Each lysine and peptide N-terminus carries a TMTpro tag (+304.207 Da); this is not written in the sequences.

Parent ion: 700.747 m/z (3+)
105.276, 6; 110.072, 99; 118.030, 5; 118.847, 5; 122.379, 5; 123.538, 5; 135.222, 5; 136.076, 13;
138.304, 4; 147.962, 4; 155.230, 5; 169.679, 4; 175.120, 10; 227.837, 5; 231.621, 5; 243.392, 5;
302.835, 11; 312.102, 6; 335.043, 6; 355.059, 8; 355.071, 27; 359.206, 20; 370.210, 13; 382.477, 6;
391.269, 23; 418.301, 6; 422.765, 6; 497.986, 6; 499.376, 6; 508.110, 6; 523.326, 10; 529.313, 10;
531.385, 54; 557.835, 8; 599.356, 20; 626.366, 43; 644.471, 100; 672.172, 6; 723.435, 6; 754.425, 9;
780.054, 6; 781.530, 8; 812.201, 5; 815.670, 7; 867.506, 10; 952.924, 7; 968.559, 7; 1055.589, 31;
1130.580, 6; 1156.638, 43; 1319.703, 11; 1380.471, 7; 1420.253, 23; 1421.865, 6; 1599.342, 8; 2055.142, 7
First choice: LLIHYTSTLQPGIPSR
Certainty: 0.99
Mods: only the fixed ones
Calculated monoisotopic mass: 2099.2064 Da
Matched intensity: 65%
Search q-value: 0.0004
From protein: Immunoglobulin kappa chain variable 19-93 (Igkv19-93, A0A0G2JFZ3)
Residues the ladder does not order: G12-I13, P14-S15
Assignments: 110.072 = imm(H), 136.076 = imm(Y), 175.120 = y1, 359.206 = y3, 391.269 = b4^2, 418.301 = b1, 523.326 = b6^2, 529.313 = y5, 531.385 = b2, 557.835 = b7-18^2, 626.366 = y6, 644.471 = b3, 754.425 = y7, 781.530 = b4, 867.506 = y8, 968.559 = y9, 1055.589 = y10, 1156.638 = y11, 1319.703 = y12

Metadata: Origin (species): Mus musculus. Conditions of this sample: run type: fraction series; material: white adipose tissue; fraction: basic pH reverse phase fraction 12. Digestion enzyme: trypsin. The spectra come from Q Exactive HF, and fragmentation was by HCD.